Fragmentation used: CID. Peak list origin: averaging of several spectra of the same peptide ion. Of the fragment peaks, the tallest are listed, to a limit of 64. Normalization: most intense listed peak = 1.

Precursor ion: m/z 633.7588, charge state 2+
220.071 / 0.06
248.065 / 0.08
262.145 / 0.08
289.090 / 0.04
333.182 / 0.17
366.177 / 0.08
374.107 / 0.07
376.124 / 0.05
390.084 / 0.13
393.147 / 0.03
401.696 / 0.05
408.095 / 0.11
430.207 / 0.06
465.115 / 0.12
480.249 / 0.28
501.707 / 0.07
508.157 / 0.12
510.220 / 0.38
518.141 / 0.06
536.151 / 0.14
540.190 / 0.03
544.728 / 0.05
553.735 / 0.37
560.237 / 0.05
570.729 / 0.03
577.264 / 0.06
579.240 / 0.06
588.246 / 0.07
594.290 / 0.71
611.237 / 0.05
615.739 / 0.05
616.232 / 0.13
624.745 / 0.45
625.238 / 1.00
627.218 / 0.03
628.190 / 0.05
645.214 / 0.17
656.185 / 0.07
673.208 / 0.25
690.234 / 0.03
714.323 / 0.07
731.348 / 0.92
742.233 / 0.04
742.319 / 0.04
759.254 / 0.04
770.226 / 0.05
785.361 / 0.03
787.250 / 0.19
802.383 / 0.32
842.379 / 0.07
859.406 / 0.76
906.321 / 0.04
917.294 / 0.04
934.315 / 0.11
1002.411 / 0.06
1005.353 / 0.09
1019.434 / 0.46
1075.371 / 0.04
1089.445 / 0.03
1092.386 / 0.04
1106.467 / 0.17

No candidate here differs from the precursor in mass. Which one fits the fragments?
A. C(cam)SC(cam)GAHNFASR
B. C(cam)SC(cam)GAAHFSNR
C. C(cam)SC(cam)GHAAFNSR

C(cam)SC(cam)GAHNFASR, option A. Number of matched b and y ions: 23 for A, 15 for B and 17 for C.

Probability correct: 99%
Labelled peaks: a2 (220.071) | b2 (248.065) | y2 (262.145) | int C(cam)GA (289.090) | y3 (333.182) | y6++ (366.177) | int SC(cam)GA (376.124) | b3-H2O (390.084) | y7++ (401.696) | b3 (408.095) | y8++ (430.207) | b4 (465.115) | y4 (480.249) | y9-NH3++ (501.707) | a5 (508.157) | y9++ (510.220) | b5-H2O (518.141) | b5 (536.151) | y10-H2O++ (544.728) | y10++ (553.735) | y5-NH3 (577.264) | y5 (594.290) | precursor-H2O++ (624.745) | precursor-NH3++ (625.238) | a6 (645.214) | b6 (673.208) | y6-NH3 (714.323) | y6 (731.348) | a7 (759.254) | b7-NH3 (770.226) | y7-NH3 (785.361) | b7 (787.250) | y7 (802.383) | y8-NH3 (842.379) | y8 (859.406) | a8 (906.321) | b8-NH3 (917.294) | b8 (934.315) | y9-NH3 (1002.411) | b9 (1005.353) | y9 (1019.434) | y10-NH3 (1089.445) | b10 (1092.386) | y10 (1106.467)